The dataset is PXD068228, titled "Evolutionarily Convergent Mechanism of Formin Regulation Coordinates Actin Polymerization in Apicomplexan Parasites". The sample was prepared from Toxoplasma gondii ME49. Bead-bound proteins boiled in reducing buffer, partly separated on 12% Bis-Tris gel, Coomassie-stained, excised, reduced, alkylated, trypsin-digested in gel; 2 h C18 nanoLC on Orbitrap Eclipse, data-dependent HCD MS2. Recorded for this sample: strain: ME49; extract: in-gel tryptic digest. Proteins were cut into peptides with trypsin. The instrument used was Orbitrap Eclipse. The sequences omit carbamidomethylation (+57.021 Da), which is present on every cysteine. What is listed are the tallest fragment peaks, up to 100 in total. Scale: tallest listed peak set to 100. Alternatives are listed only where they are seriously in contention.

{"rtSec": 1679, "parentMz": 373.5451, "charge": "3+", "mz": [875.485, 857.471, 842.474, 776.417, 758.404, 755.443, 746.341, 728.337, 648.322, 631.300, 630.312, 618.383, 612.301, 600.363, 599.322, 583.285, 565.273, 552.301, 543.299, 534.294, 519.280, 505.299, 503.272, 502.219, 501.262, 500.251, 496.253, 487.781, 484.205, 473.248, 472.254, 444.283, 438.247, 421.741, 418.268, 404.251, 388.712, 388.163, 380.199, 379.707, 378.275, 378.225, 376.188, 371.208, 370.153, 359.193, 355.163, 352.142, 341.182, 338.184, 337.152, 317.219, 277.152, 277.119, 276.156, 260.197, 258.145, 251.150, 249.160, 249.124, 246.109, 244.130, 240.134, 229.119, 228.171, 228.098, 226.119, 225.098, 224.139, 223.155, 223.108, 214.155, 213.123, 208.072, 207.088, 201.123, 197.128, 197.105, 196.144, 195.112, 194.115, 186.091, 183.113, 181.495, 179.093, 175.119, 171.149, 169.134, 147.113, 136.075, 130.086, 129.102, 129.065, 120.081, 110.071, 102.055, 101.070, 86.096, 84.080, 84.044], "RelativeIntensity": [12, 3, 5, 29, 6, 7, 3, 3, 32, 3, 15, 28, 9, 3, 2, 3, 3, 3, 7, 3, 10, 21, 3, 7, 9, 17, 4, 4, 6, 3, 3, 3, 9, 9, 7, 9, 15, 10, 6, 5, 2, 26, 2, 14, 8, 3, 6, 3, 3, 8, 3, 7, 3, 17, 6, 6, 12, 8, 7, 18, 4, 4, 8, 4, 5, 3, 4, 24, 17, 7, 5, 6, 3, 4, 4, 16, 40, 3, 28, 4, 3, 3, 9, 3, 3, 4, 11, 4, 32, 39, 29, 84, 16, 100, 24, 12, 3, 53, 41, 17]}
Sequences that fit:
* LYSHLSTGLK (prob. 99%)
Formula: C51H83N13O15; Monoisotopic mass: 1117.6132 Da; Precursor mass error: +0.3 ppm; Matched intensity: 41%; Bonds covered: 9 of 9; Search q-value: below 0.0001; Source protein: Uncharacterized protein (TGME49_312420, S8EY22); Location: 455-464; Neutral mass: 1117.613 Da; Residues whose order the peaks leave open: none
Marked peaks: 84.080 (immonium K-NH3), 86.096 (immonium L/I), 110.071 (immonium H), 129.102 (y1-H2O), 130.086 (y1-NH3), 136.075 (immonium Y), 147.113 (y1), 201.123 (y4-NH3++), 228.098 (STG-H2O internal), 246.109 (STG internal), 249.160 (a2), 260.197 (y2), 277.152 (b2), 317.219 (y3), 338.184 (SHL internal), 359.193 (LSTG internal), 370.153 (YSH-H2O internal), 378.225 (y7++), 388.163 (YSH internal), 418.268 (y4), 421.741 (y8++), 503.272 (y9++), 505.299 (y5), 618.383 (y6), 755.443 (y7), 842.474 (y8)